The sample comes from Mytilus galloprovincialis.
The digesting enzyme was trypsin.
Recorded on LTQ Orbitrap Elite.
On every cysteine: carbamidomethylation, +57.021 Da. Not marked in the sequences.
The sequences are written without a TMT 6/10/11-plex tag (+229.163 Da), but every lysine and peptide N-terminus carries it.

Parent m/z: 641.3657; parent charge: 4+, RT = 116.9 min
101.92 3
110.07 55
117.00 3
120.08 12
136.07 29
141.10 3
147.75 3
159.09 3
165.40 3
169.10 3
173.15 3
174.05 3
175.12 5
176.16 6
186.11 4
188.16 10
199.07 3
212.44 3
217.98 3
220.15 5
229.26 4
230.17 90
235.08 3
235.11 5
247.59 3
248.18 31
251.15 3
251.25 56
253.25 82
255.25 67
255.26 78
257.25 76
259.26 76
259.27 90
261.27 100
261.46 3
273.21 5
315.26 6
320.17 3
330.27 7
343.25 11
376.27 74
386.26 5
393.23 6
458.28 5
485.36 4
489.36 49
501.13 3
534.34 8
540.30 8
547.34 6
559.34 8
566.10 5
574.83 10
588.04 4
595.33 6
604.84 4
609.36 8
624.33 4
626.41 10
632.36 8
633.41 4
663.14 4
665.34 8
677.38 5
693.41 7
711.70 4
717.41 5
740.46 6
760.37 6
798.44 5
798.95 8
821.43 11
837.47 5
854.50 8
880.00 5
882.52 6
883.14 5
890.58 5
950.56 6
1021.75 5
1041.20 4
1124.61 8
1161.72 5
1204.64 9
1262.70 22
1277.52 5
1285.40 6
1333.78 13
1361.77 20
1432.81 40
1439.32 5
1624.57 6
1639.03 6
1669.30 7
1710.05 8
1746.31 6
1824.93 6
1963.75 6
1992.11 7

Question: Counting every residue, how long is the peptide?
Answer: The peptide has 16 residues.

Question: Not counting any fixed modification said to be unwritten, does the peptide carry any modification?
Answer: None to report.

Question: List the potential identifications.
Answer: LGFEKDNVAYINNHLK
Probability correct: 0.99

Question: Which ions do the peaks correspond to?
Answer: y1 +K 376.27 | y2 +L 489.36 | y3 +H 626.41 | y4 +N 740.46 | y5 +N 854.50 | b1 +L 343.25 | b3 +GF 547.34 | b6 2+ +EKD 574.83 | b7 +N 1262.70 | b8 +V 1361.77 | b9 +A 1432.81 | b10 2+ +Y 798.44 | y5-NH3 837.47 | y6-NH3 950.56 | a1 315.26 | a8 1333.78 | Imm-H 110.07 | Imm-F 120.08 | Imm-Y 136.07 | cleaved tag 230.17

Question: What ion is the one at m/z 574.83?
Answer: It is b6 2+ at m/z 574.83: the first 6 residues (LGFEKD), charge 2+.

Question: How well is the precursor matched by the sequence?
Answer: A theoretical m/z of 641.3716 puts the error at -9.3 ppm.